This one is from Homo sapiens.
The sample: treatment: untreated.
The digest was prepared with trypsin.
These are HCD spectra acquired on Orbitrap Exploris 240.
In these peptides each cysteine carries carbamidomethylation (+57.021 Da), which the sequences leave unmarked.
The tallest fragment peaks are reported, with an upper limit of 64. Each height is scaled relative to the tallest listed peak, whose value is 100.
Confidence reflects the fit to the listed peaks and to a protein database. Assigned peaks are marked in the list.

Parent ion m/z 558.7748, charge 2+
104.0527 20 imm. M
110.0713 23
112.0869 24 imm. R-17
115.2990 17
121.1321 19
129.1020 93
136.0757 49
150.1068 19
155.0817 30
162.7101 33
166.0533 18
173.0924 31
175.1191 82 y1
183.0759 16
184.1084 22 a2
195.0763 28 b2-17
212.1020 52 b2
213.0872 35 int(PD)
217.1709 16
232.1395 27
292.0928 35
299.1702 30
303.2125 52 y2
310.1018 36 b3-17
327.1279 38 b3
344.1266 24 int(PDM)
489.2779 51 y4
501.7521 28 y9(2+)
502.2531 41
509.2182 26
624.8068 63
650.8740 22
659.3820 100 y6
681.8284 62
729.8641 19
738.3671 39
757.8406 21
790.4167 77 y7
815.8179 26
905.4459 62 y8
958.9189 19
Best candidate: NPDMVAGEKR [near certain]
Theoretical neutral mass: 1115.5393 Da
Intensity explained: 48%
Bond coverage: 7 of 9
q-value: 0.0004
Protein match: Eukaryotic translation initiation factor 2 subunit 2 (EIF2S2, P20042)
Taxon: Homo sapiens
Order not fixed by the main ion series: V5-A6, G7-E8